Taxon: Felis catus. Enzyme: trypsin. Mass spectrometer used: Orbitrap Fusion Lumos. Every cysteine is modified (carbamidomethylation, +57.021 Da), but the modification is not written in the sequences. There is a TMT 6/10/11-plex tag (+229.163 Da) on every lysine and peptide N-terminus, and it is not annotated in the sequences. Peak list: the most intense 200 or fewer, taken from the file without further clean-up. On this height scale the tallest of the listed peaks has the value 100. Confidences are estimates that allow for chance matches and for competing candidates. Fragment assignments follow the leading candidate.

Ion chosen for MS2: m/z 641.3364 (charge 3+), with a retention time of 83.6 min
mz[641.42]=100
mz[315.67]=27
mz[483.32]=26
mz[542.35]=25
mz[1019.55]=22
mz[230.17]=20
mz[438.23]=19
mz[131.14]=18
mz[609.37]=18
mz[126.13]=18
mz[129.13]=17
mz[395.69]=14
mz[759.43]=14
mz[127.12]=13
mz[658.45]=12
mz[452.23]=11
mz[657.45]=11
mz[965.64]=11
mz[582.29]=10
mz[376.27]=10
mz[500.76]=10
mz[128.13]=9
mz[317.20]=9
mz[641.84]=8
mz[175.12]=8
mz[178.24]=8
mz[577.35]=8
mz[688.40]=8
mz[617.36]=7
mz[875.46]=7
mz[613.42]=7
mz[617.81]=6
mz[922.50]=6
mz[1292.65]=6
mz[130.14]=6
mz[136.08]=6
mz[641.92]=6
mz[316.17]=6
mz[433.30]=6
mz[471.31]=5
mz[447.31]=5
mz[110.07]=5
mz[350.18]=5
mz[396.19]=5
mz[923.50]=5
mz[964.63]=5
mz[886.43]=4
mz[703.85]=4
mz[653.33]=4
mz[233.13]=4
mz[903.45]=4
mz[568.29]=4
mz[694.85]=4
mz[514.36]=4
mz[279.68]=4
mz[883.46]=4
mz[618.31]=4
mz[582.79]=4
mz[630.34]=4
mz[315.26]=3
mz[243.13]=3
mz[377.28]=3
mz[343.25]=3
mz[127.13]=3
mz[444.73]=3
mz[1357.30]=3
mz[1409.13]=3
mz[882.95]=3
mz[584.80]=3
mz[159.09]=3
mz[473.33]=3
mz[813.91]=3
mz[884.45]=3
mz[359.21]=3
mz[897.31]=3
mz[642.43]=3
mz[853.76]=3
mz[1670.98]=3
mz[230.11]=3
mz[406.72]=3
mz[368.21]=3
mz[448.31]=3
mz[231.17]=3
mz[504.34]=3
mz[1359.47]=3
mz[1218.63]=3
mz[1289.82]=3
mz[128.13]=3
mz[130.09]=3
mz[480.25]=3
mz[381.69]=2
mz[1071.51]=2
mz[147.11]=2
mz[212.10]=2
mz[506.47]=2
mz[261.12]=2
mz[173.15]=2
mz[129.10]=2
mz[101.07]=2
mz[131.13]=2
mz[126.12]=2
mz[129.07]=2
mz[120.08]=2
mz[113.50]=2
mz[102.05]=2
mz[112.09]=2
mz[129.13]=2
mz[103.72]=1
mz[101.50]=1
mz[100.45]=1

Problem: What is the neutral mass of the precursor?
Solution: Multiplying (m/z − 1.00728) by 3 gives a neutral mass of 1920.987 Da.

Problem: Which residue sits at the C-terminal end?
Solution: The residue is arginine (R).

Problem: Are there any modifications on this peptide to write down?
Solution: No reportable modification.

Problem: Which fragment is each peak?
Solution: y1 +R = 175.12; y5 = 617.36; y6 +A = 688.40; y7 +A = 759.43; y8 +Y = 922.50; y9 +P = 1019.55; y11 +CL = 1292.65; b3 +RED = 630.34; b3++ = 315.67; b4++ +C = 395.69; b5 +L = 903.45; b5++ = 452.23; b6++ +P = 500.76; b7++ +Y = 582.29; b8++ +A = 617.81; b9++ +A = 653.33; b10++ +T = 703.85; b5-NH3 = 886.43; b10-H2O++ = 694.85; a5 = 875.46; imm E = 102.05; imm R-NH3 = 112.09; imm Y = 136.08; cleaved tag = 230.17; reporter = 126.12; reporter = 126.13; reporter = 127.12; reporter = 127.13; reporter = 128.13; reporter = 128.13; reporter = 129.13; reporter = 129.13; reporter = 130.14; reporter = 131.13; reporter = 131.14; cleaved tag isotope = 231.17; b3++ isotope = 316.17; b4++ isotope = 396.19; b7++ isotope = 582.79; b8++ isotope = 618.31; y8 isotope = 923.50

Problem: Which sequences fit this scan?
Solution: {"REDCLPYAATVLER": 0.99}

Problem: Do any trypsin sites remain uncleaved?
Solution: Yes, 1: after R1.